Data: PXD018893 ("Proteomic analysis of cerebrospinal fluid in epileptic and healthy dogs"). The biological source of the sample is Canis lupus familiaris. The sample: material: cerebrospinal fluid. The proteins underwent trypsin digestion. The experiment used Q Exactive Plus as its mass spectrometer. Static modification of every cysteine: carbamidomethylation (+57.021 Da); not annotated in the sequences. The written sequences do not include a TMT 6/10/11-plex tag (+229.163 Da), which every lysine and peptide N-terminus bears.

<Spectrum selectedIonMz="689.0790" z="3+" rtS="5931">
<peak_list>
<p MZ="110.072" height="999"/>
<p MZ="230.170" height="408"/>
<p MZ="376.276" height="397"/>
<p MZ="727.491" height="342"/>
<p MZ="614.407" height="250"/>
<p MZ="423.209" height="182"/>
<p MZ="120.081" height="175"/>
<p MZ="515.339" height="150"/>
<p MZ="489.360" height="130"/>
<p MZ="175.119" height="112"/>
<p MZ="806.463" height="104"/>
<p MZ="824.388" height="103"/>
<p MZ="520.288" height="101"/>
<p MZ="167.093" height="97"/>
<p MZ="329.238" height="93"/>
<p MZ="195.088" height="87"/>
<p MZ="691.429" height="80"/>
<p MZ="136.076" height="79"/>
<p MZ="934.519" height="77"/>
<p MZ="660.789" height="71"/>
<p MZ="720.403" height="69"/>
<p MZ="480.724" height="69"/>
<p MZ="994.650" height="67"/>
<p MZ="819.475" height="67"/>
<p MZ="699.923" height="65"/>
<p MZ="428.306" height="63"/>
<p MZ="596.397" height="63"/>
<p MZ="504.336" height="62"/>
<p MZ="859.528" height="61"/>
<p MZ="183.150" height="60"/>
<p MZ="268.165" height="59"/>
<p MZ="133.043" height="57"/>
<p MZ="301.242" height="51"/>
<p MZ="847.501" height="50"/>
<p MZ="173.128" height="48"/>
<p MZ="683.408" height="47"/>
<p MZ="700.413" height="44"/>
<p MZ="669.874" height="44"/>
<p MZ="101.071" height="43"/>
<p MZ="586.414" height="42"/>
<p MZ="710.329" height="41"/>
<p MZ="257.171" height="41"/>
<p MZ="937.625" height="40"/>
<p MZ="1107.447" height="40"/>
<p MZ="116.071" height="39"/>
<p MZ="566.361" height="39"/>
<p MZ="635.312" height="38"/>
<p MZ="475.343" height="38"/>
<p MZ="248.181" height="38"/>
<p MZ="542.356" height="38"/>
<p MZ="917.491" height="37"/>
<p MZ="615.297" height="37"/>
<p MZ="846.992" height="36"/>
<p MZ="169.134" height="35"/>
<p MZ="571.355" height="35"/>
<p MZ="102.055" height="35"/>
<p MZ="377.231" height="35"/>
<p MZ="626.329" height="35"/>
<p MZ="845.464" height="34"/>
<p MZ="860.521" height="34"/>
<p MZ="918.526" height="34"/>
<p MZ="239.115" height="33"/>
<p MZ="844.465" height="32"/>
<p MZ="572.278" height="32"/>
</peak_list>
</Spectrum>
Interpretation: VVSVLPIGHQDW(ox)LK
Estimated probability: 90%
Mods: oxidation on W12
Calculated mass: 2064.2137 Da
Error: +0.7 ppm
Cleavages seen: 12 of 13
Observed mass: 2064.215 Da
Fragment ions:
immonium Q	101.071
immonium H	110.072
int GH-CO	167.093
int GH	195.088
whole tag	230.170
int PIG	268.165
a1	301.242
b1	329.238
y1	376.276
b2	428.306
y2	489.360
b3	515.339
b9++	566.361
a4	586.414
b4-H2O	596.397
b4	614.407
y9++	669.874
prec-NH3+++	683.408
y3	691.429
b5	727.491
y4	806.463
y5-NH3	917.491
y5	934.519
b7	937.625
b8	994.650